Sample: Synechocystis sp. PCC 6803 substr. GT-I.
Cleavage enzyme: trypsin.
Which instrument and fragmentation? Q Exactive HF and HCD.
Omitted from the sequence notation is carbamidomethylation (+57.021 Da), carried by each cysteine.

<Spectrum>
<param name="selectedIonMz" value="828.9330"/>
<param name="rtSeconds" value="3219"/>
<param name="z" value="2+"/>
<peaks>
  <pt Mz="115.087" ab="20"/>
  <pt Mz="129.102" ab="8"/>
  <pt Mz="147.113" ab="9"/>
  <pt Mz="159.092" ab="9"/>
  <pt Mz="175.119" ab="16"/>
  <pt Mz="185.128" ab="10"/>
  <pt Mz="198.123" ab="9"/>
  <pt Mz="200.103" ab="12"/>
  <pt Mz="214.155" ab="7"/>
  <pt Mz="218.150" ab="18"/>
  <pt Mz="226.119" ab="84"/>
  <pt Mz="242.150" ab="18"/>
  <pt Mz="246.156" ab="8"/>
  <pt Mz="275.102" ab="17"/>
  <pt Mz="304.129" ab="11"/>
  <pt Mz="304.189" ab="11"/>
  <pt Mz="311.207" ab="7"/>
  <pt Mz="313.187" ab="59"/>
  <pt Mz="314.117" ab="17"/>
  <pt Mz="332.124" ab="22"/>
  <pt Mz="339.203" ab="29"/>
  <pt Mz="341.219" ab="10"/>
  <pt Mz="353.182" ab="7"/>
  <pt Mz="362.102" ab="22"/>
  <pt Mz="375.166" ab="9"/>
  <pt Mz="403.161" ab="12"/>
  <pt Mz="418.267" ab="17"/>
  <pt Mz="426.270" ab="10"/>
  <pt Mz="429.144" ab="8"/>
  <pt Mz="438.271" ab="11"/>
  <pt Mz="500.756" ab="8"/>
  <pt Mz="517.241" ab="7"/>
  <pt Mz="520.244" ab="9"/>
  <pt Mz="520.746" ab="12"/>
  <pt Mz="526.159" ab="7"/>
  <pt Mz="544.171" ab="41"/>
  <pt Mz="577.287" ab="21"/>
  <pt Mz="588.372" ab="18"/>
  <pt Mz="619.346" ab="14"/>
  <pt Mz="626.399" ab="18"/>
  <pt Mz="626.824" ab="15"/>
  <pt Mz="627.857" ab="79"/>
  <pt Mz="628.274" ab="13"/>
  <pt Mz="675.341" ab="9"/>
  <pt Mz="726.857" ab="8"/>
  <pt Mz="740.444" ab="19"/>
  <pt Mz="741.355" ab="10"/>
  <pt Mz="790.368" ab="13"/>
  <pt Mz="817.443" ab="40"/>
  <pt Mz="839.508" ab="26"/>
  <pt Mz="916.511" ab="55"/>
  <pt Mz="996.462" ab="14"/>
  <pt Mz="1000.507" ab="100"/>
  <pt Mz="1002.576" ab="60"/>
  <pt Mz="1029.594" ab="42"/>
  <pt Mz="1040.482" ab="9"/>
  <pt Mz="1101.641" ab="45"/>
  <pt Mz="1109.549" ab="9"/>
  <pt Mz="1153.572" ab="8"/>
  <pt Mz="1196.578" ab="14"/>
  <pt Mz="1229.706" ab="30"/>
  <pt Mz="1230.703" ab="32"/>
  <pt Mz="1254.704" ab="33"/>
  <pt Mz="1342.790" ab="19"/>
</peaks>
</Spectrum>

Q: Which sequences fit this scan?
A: [Gln->pyro-Glu]-QYGAPQIVNDGITVAK (99%)

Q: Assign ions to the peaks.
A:
- y1-H2O, 129.102
- y1, 147.113
- y2, 218.150
- GAP internal, 226.119
- b2, 275.102
- a3, 304.129
- b3-H2O, 314.117
- b3, 332.124
- PQI internal, 339.203
- QIV internal, 341.219
- a4, 375.166
- b4, 403.161
- y4, 418.267
- PQIV internal, 438.271
- y6, 588.372
- y12-NH3++, 619.346
- y12++, 627.857
- b6, 628.274
- b7, 741.355
- y8, 817.443
- y9, 916.511
- y10, 1029.594
- y12, 1254.704

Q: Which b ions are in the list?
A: b2, b3, b4, b6 and b7.

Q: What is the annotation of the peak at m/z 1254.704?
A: That peak, m/z 1254.704, is y12: the last 12 residues (PQIVNDGITVAK), charge 1+.

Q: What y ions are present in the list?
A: y1, y2, y4, y6, y8, y9, y10 and y12.

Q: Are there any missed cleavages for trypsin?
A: The peptide contains none.